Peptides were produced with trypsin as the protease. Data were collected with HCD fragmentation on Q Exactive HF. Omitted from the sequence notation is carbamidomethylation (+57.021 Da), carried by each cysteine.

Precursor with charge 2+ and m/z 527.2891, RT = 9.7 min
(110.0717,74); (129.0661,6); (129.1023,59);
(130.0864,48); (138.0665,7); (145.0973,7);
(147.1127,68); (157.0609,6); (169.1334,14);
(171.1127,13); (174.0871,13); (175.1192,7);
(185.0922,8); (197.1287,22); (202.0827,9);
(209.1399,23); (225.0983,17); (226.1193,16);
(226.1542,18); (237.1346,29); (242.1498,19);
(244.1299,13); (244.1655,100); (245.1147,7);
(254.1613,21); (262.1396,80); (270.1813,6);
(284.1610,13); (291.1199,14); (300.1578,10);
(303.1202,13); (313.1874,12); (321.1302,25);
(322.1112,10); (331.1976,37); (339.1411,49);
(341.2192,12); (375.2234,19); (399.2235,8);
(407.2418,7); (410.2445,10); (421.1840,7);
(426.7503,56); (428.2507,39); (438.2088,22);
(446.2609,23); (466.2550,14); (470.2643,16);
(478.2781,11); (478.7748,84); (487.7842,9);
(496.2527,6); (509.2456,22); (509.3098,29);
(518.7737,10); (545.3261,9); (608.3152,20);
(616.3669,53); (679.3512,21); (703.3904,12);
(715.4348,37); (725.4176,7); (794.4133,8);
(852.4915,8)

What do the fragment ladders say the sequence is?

At charge 2+, a precursor m/z of 527.2891 gives a neutral mass of 1052.564 Da.

Stepping through the y ions from the C-terminus, beginning from water plus a proton (19.018):
y1 147.1127: +128.0949 = K
y2 262.1396: +115.0269 = D
y3 375.2234: +113.0838 = L/I
y4 446.2609: +71.0375 = A
y5 545.3261: +99.0652 = V
y6 616.3669: +71.0408 = A
y7 715.4348: +99.0679 = V
y8 852.4915: +137.0567 = H
The last y ion falls 201.08 short of MH+, which corresponds to a gap that fits N + S (order open)

For the b series, read from the N-terminus and start from a proton (1.007):
b2 202.0827: +201.0754 = a gap that fits N + S (order open)
b3 339.1411: +137.0584 = H
b4 438.2088: +99.0677 = V
b5 509.2456: +71.0368 = A
b6 608.3152: +99.0696 = V
b7 679.3512: +71.0360 = A
What is left from the last b ion to MH+ less water: 356.21 = a stretch that the mass alone does not identify

Putting the steps together: {201.0754}HVAVALDK. This is not a full sequence. L is written for L/I.

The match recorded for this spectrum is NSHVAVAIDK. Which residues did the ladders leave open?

201.0754 = NS (calculated 201.075)
Whole peptide: calculated 1052.561 Da, measured 1052.564.

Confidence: high, 99%
Marked peaks: 262.14 = y(2) | 110.07 = immonium H | 147.11 = y(1) | 129.10 = y(1)-H2O | 426.75 = y(8)++ | 616.37 = y(6) | 339.14 = b(3) | 130.09 = y(1)-NH3 | 428.25 = y(4)-H2O | 715.43 = y(7) | 237.13 = HV internal | 321.13 = b(3)-H2O | 446.26 = y(4) | 209.14 = HV-CO internal | 438.21 = b(4) | 509.25 = b(5) | 679.35 = b(7) | 608.32 = b(6) | 375.22 = y(3) | 242.15 = AVA internal | 225.10 = SH internal | 470.26 = y(9)++ | 244.13 = y(2)-H2O | 174.09 = a(2) | 171.11 = VA internal | 341.22 = VAVA internal | 322.11 = b(3)-NH3 | 300.16 = AID internal | 518.77 = prec-NH3++ | 545.33 = y(5) | 202.08 = b(2) | 852.49 = y(8) | 399.22 = VAID internal | 421.18 = b(4)-NH3 | 407.24 = HVAV internal | 245.11 = y(2)-NH3 | 270.18 = VAV internal